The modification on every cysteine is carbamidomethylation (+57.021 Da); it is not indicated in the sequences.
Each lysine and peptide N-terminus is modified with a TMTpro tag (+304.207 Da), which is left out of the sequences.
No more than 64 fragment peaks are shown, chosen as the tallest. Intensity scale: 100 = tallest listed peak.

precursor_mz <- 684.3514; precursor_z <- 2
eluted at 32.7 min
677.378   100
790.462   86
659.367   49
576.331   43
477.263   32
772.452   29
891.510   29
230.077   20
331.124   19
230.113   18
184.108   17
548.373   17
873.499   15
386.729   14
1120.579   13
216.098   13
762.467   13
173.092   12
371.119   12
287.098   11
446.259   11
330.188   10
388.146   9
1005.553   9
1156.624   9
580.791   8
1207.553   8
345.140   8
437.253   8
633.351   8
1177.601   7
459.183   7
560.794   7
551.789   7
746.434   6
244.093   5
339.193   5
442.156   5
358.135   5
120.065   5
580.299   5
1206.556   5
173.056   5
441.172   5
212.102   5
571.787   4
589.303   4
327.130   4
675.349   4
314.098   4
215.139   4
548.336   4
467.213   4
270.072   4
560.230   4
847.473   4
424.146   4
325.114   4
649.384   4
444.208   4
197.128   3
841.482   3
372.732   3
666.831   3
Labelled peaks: [(120.065, "y1 +T"), (477.263, "b2 +GD"), (576.331, "b3 +V"), (677.378, "b4 +T"), (790.462, "b5 +I"), (891.510, "b6 +T"), (1005.553, "b7 +N"), (1120.579, "b8 +D"), (1177.601, "b9 +G"), (173.092, "y2-H2O"), (230.113, "y3-H2O"), (345.140, "y4-H2O"), (459.183, "y5-H2O"), (560.230, "y6-H2O"), (659.367, "b4-H2O"), (772.452, "b5-H2O"), (873.499, "b6-H2O"), (548.336, "a3"), (649.384, "a4"), (762.467, "a5"), (675.349, "precursor-H2O++"), (173.056, "int. DG"), (197.128, "int. TI-H2O"), (215.139, "int. TI"), (216.098, "int. TN"), (230.077, "int. ND"), (244.093, "int. DGA"), (287.098, "int. NDG"), (331.124, "int. TND"), (358.135, "int. NDGA"), (388.146, "int. TNDG"), (444.208, "int. ITND")]
Best match: GDVTITNDGAT
P(correct): 99%
Alternatives: none in contention
Error: -1.3 ppm; Matched intensity: 73%; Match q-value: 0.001; Precursor neutral mass: 1366.688 Da; Specificity: one end was not made by the enzyme

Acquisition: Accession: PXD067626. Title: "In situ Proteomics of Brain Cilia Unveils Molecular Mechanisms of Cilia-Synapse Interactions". This sample is of Mus musculus origin. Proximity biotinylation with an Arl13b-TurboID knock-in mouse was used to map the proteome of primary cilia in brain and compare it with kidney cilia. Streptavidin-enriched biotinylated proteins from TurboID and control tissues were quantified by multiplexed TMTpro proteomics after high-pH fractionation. Conditions of this sample: extract: streptavidin-enriched biotinylated proteins; fraction: fraction 1. Protease used: trypsin. Fragment ions were generated by HCD.